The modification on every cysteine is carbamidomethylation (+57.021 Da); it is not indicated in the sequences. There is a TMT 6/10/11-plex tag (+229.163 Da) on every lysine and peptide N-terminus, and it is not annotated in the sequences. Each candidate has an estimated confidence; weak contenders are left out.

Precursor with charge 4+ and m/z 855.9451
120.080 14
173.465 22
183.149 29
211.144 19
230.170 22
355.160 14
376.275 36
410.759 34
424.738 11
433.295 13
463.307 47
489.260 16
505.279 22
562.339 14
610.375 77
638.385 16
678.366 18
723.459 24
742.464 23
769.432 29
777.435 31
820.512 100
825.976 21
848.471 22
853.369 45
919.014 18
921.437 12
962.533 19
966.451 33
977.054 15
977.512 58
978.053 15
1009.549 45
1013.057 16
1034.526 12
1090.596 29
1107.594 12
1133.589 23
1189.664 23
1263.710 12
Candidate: AYDCNIIESTTSWLFDKNEIEGK
Certainty: 99%
Other contenders: nothing close
Modifications: only the fixed ones | Formula: C144[13C]12H241N32[15N]3O48S | Precursor mass error: -0.4 ppm | Intensity explained: 28% | From protein: Putative curved DNA-binding protein (CTHT_0023380, G0S4S7) | Location: 198-220 | Protein's organism: Chaetomium thermophilum
Annotation: [(120.080, "imm(F)"), (230.170, "tag ion"), (376.275, "y1+"), (433.295, "y2+"), (562.339, "y3+"), (638.385, "y7++"), (769.432, "y9++"), (825.976, "y10++"), (853.369, "b5+"), (919.014, "y11++"), (962.533, "y12++"), (966.451, "b6+"), (1013.057, "y13++")]

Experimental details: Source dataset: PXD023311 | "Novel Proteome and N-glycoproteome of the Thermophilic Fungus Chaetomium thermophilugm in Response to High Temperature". The sample comes from Thermochaetoides thermophila. Experimental condition: strain: CGMCC 3.17990; material: mycelium; medium: CCM medium; time: 3 days growth; temperature: 30, 50 and 55 °C mixed in one TMT set; fraction: 13. Digestion was done with trypsin. Recorded with HCD fragmentation (instrument: Q Exactive Plus).